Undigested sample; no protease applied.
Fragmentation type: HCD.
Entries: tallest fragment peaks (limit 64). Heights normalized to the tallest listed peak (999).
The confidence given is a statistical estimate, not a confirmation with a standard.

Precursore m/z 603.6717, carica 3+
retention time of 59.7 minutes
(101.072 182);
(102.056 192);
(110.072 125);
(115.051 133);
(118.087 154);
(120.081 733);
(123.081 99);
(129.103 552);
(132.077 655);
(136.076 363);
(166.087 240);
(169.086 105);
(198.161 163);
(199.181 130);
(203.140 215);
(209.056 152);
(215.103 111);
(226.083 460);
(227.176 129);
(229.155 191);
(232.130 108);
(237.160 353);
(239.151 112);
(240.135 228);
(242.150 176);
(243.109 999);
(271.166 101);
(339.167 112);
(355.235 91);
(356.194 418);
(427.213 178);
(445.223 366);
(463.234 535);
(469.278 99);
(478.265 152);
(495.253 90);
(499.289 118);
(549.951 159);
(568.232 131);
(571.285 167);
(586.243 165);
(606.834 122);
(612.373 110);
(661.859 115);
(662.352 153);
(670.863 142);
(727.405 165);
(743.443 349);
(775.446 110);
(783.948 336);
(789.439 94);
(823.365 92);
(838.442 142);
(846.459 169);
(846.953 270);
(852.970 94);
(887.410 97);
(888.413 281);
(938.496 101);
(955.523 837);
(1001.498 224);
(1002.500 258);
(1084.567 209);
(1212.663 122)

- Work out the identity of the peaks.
  118.087 is y(1) | 232.130 is y(2) | 743.443 is y(6) | 955.523 is y(8) | 478.265 is y(8)++ | 1084.567 is y(9) | 1212.663 is y(10) | 606.834 is y(10)++ | 670.863 is y(11)++ | 727.405 is y(12)++ | 783.948 is y(13)++ | 243.109 is b(2) | 356.194 is b(3) | 469.278 is b(4) | 789.439 is b(13)++ | 846.459 is b(14)++ | 215.103 is y(2)-NH3 | 938.496 is y(8)-NH3 | 661.859 is y(11)-H2O++ | 662.352 is y(11)-NH3++ | 226.083 is b(2)-NH3 | 339.167 is b(3)-NH3 | 355.235 is internal QLL | 499.289 is internal LQKE | 101.072 is immonium Q | 102.056 is immonium E

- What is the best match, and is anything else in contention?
  NQLLQKEPDLRLENV
Match probability: 0.99

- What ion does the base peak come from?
  The peak at m/z 243.109 belongs to b(2), i.e. the first 2 residues (NQ), charge 1+.

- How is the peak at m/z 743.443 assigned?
  Peak at m/z 743.443, assigned y(6): the last 6 residues (LRLENV), charge 1+.

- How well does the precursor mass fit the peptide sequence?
  The calculated m/z is 603.6670, so the error is +7.8 ppm.

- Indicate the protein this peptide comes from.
  Secretogranin-2 (Scg2, Q03517), residues 33 to 47.